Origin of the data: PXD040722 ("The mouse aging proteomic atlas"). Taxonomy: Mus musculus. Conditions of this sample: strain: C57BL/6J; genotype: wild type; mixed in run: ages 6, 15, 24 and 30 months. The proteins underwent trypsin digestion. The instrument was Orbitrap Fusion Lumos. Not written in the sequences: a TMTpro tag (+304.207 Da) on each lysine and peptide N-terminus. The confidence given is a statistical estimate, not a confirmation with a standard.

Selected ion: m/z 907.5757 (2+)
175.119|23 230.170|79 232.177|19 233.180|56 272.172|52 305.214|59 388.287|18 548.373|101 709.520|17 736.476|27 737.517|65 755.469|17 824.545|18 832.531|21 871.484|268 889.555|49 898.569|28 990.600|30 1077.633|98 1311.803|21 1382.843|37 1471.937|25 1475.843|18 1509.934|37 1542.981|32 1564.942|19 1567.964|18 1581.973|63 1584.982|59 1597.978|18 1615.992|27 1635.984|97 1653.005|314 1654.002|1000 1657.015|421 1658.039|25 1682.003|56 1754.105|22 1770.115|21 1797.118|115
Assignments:
mz,ion
175.119,y1
272.172,y2
305.214,whole tag
709.520,a1
736.476,b6^2
737.517,b1
824.545,b2
832.531,y5
889.555,y6
898.569,precursor-H2O^2
990.600,y7
1077.633,y8
1471.937,b6
1542.981,b7
Hits: {"KSTGGKAPR": 0.90}
Calculated monoisotopic mass: 1813.1356 Da
Precursor mass error: +0.7 ppm
Matched intensity: 16%
Bonds covered: 7 of 8
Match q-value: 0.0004
Order not shown by the fragments: G5-K6